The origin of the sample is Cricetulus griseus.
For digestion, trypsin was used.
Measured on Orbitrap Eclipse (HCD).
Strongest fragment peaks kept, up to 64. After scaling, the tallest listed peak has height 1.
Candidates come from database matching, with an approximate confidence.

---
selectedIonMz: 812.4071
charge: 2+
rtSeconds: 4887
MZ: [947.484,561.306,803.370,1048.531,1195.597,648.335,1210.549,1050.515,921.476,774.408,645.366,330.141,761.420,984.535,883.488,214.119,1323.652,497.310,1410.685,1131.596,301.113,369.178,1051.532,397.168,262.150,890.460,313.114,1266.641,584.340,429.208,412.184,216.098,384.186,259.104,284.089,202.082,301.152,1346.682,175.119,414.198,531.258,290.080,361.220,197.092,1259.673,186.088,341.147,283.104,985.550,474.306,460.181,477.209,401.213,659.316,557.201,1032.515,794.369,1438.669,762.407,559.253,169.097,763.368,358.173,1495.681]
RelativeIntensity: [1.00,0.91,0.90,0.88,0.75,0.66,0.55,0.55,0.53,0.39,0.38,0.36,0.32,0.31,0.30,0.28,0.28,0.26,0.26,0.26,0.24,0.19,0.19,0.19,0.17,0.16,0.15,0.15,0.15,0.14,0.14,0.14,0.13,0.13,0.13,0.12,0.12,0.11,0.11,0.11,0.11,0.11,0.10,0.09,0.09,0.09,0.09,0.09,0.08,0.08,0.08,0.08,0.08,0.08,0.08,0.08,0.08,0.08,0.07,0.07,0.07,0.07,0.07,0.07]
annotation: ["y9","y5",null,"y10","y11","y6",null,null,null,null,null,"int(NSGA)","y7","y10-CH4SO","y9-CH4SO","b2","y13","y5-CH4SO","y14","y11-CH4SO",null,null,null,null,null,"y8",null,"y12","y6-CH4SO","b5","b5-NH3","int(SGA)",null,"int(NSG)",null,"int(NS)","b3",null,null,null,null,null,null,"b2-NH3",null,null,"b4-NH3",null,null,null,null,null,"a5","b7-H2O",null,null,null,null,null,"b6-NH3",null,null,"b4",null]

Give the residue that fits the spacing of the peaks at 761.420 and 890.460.
The separation is 129.040, consistent with glutamate (E) at residue mass 129.043.

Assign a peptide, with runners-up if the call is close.
VNSGAFTGEISPGM(ox)IK
ID confidence: 0.99
Another precursor seems to contribute: QGDLC(cam)EFEGNLVSR [z=2] - y1 175.119, b2 186.088, y2 262.150, b3 301.113, y3 361.220, b4 414.198, y4 474.306, y6 645.366, y7 774.408, y8 921.476, y9 1050.515, y10 1210.549, y13 1495.681